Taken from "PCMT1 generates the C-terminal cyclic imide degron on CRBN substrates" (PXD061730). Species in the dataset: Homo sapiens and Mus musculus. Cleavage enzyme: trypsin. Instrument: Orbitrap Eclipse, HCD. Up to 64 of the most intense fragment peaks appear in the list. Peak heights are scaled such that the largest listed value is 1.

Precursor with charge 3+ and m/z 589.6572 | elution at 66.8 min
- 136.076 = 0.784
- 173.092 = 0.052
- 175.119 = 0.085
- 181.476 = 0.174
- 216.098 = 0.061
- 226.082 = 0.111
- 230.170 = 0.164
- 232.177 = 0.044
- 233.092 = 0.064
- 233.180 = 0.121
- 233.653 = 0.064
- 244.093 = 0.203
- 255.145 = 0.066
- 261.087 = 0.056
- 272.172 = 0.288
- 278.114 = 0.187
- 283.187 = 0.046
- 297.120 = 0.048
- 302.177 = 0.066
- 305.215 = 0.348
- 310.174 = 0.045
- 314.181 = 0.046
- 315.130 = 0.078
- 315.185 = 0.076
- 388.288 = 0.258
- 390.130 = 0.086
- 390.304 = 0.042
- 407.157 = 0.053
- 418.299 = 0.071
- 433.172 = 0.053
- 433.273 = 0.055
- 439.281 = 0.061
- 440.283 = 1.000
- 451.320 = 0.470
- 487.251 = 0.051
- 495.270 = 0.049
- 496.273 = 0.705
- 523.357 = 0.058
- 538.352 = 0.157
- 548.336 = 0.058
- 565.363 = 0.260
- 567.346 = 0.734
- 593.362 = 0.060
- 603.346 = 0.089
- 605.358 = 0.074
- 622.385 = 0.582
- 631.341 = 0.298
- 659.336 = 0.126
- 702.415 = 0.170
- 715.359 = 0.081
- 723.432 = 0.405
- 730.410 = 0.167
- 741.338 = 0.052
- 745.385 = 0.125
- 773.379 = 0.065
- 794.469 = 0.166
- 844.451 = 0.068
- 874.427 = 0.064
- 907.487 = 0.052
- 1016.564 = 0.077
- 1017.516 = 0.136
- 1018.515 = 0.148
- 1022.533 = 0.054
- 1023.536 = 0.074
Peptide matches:
* (+304.21)-VYYNEATGNK(+304.21) 0.99
Modified residues: a TMTpro tag on the N-terminus and a TMTpro tag on K10
Chemical formula: C67[13C]14H125N15[15N]4O24
Backbone bonds with an ion: 8 of 9
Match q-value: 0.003
Species: Homo sapiens
Measured neutral mass: 1765.950 Da
Order not fixed by the main ion series: V1-Y2
Interpreted peaks: 451.32 y1 | 565.36 y2 | 283.19 y2++ | 622.39 y3 | 723.43 y4 | 794.47 y5 | 567.35 b2 | 730.41 b3 | 844.45 b4 | 548.34 y2-NH3 | 605.36 y3-NH3 | 702.42 a3 | 297.12 internal NEA-H2O | 315.13 internal NEA | 407.16 internal YNE | 136.08 immonium Y | 305.22 tag ion